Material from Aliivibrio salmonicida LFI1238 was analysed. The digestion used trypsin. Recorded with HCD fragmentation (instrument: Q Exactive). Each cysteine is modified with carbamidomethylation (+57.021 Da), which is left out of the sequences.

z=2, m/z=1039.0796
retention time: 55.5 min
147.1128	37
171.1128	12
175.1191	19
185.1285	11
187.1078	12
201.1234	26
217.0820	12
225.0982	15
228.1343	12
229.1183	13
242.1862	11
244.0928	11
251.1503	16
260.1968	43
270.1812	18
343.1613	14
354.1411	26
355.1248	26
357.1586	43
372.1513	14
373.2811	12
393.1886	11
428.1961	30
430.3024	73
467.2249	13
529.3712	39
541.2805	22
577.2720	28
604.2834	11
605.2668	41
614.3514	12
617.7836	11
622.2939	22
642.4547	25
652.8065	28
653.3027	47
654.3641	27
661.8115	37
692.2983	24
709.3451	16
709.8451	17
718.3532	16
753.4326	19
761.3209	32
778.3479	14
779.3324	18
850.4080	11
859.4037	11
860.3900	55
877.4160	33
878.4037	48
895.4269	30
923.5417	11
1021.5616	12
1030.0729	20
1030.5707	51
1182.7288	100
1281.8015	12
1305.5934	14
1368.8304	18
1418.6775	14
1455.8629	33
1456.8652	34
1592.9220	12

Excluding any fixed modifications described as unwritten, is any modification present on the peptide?
No, none.

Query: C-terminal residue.
K = lysine.

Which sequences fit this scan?
  QGADLHSSVPMQALLVGLLK	0.99

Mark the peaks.
y1+ = 147.1128; internal-GL = 171.1128; internal-AL = 185.1285; internal-SV = 187.1078; internal-DL-CO = 201.1234; internal-HS = 225.0982; internal-DL = 229.1183; y2-H2O+ = 242.1862; internal-GAD = 244.0928; internal-LH = 251.1503; y2+ = 260.1968; internal-LVG = 270.1812; b4-H2O+ = 354.1411; b4-NH3+ = 355.1248; internal-PMQ = 357.1586; b4+ = 372.1513; y3+ = 373.2811; internal-PMQA = 428.1961; y4+ = 430.3024; b5-H2O+ = 467.2249; y5+ = 529.3712; internal-PMQAL = 541.2805; b6-H2O+ = 604.2834; b6-NH3+ = 605.2668; b12-NH3++ = 617.7836; b6+ = 622.2939; y6+ = 642.4547; b13-H2O++ = 652.8065; b13-NH3++ = 653.3027; internal-PMQALL = 654.3641; b13++ = 661.8115; b7-NH3+ = 692.2983; b14-H2O++ = 709.3451; b14-NH3++ = 709.8451; b14++ = 718.3532; b8-H2O+ = 778.3479; b8-NH3+ = 779.3324; b9-H2O+ = 877.4160; b9-NH3+ = 878.4037; b9+ = 895.4269; precursor-H2O++ = 1030.0729; precursor-NH3++ = 1030.5707; y11+ = 1182.7288; y12+ = 1281.8015; b13-NH3+ = 1305.5934; y13+ = 1368.8304; b14-NH3+ = 1418.6775; y14+ = 1455.8629; y14+ isotope = 1456.8652; y15+ = 1592.9220

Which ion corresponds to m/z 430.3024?
The signal at m/z 430.3024 corresponds to y4+, namely the last 4 residues (GLLK), charge 1+.

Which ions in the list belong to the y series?
y1, y2, y3, y4, y5, y6, y11, y12, y13, y14 and y15.